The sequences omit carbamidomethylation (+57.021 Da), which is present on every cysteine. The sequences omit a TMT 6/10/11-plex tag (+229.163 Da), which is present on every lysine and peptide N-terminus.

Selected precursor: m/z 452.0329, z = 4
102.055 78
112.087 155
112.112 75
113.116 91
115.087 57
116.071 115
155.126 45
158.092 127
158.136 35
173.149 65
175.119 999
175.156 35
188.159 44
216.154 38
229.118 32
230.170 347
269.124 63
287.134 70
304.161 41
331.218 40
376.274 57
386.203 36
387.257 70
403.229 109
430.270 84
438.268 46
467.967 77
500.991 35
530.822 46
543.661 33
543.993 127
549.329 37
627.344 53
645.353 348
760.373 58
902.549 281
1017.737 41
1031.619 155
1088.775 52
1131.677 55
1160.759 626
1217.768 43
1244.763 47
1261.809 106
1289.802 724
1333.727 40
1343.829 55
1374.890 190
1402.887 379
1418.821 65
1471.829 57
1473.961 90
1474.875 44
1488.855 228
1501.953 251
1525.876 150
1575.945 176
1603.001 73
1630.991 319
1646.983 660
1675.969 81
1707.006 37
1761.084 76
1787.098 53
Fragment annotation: 175.12: y1 +R, 304.16: y2 +E, 403.23: y3 +V, 645.35: y5 +EI, 331.22: b1 +T, 1160.76: b4 +KKD, 1289.80: b5 +E, 1402.89: b6 +I, 1501.95: b7 +V, 1630.99: b8 +E, 158.09: y1-NH3, 287.13: y2-NH3, 386.20: y3-NH3, 627.34: y5-H2O, 1017.74: a3, 1261.81: a5, 1374.89: a6, 1473.96: a7, 1603.00: a8, 229.12: int(VE), 102.06: immonium E, 112.09: immonium R-NH3, 230.17: intact tag
Sequences that fit:
#1 TKKDEIVER (99%)
PTMs: only the fixed ones
Formula: C71[13C]12H144N17[15N]3O23
Explained intensity: 59%
Cleavages seen: 6 of 8
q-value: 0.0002
Observed mass: 1804.102 Da
Residues whose order the peaks leave open: K2-D4

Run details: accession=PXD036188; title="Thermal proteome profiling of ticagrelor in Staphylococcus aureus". The specimen is from Staphylococcus aureus. Recorded for this sample: tmt mix: ticagrelor doses and temperatures (2D thermal proteome profiling). Proteins were cut into peptides with trypsin. Instrument used: Q Exactive.